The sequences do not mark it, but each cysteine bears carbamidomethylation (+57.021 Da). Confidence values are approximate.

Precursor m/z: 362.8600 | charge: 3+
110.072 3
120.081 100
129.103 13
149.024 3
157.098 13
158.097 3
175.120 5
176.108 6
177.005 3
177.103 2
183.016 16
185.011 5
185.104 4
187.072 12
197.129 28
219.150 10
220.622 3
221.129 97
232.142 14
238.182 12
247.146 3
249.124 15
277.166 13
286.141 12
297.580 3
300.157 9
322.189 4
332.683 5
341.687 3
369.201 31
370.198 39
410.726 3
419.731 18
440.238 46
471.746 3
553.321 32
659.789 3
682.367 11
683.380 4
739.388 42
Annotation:
- 110.072: imm(H)
- 120.081: imm(F)
- 129.103: internal VG-CO
- 157.098: internal VG
- 175.120: y1
- 185.104: y3²⁺
- 187.072: internal GE
- 219.150: internal FV-CO
- 220.622: y4²⁺
- 221.129: a2
- 232.142: y2
- 247.146: internal FV
- 249.124: b2
- 277.166: y5²⁺
- 286.141: internal VGE
- 300.157: internal GEL
- 322.189: internal LAH
- 332.683: y6-H2O²⁺
- 341.687: y6²⁺
- 369.201: y3
- 370.198: y7²⁺
- 410.726: y8-H2O²⁺
- 419.731: y8²⁺
- 440.238: y4
- 553.321: y5
- 682.367: y6
- 739.388: y7
Proposed peptides:
1) TFVGELAHGR (confidence 90%)
PTMs: none
Chemical formula: C48H75N15O14
Precursor mass error: -3.3 ppm
Bonds covered: 8 of 9
Source protein: Endoplasmic reticulum mannosyl-oligosaccharide 1,2-alpha-mannosidase (MAN1B1, Q9UKM7)
Residues: 508-517
Order taken from the database: T1-F2

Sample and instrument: The sample was obtained from Homo sapiens. Fragmentation = HCD.